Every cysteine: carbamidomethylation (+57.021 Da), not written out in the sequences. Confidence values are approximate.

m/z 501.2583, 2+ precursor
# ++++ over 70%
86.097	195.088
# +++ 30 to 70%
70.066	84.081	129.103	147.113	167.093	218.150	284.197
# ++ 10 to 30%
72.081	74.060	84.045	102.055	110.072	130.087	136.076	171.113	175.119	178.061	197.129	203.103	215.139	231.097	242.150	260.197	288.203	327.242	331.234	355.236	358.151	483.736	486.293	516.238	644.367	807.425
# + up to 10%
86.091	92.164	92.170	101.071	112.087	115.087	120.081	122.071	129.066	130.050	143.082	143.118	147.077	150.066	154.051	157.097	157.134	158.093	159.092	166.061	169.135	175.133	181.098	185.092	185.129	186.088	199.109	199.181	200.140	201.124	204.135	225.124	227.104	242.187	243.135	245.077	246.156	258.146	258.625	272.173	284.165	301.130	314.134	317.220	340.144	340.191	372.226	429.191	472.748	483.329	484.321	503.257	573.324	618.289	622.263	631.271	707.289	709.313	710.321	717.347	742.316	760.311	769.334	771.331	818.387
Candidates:
1. GHYASPEIK, 99%
Mods: none
Formula: C45H68N12O14
Monoisotopic mass: 1000.4978 Da
Precursor mass error: +4.2 ppm
Explained intensity: 56%
Cleavages seen: 7 of 8
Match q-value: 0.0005
Species: Mus musculus
Residues whose order the peaks leave open: P6-E7
Peak annotations: 147.113 = y1+ +K | 260.197 = y2+ +I | 486.293 = y4+ +PE | 573.324 = y5+ +S | 644.367 = y6+ +A | 807.425 = y7+ +Y | 472.748 = y8++ +H | 195.088 = b2+ +GH | 358.151 = b3+ +Y | 429.191 = b4+ +A | 742.316 = b7+ +SPE | 129.103 = y1-H2O+ | 130.087 = y1-NH3+ | 242.187 = y2-H2O+ | 340.144 = b3-H2O+ | 167.093 = a2+ | 157.097 = internal SP-CO | 185.092 = internal SP | 199.109 = internal PE-CO | 215.139 = internal EI-CO | 225.124 = internal EI-H2O | 227.104 = internal PE | 243.135 = internal EI | 301.130 = internal HY | 314.134 = internal SPE | 70.066 = imm P | 84.045 = imm E-H2O | 84.081 = imm K-NH3 | 86.097 = imm L/I | 102.055 = imm E | 110.072 = imm H | 136.076 = imm Y

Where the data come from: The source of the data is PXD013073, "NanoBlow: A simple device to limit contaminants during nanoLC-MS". Organism(s): Mus musculus. Experimental condition: material: brain tryptic digest; dose: 100 ng peptide injected. Proteins were proteolysed with trypsin. Fragment spectra were generated by HCD and measured on Q Exactive.